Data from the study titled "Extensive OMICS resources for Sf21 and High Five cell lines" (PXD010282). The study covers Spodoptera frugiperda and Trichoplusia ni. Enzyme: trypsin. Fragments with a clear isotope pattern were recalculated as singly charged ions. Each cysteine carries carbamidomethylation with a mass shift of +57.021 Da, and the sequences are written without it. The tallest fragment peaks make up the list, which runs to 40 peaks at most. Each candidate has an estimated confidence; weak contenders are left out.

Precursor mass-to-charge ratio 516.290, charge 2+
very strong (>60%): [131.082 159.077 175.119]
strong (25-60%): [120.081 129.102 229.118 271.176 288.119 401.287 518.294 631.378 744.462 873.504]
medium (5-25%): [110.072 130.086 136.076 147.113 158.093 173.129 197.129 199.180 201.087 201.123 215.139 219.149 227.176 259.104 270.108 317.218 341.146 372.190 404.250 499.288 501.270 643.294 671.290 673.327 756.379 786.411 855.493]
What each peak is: 147.113 [y(1) +K], 317.218 [y(3) +GL], 404.250 [y(4) +S], 518.294 [y(5) +N], 631.378 [y(6) +L], 744.462 [y(7) +L], 873.504 [y(8) +E], 159.077 [b(2) +SA], 288.119 [b(3) +E], 129.102 [y(1)-H2O], 130.086 [y(1)-NH3], 501.270 [y(5)-NH3], 855.493 [y(8)-H2O], 270.108 [b(3)-H2O], 131.082 [a(2)], 199.180 [LL-CO internal], 201.087 [AE internal], 227.176 [LL internal], 259.104 [NSG internal], 372.190 [LNSG internal]
Peptide: SAELLNSGLK
Conf.: near certain
Elemental formula: C44H78N12O16
Calculated mass: 1030.5659 Da
Matched intensity: 55%
Neutral mass: 1030.565 Da
Order not shown by the fragments: S1-A2, G8-L9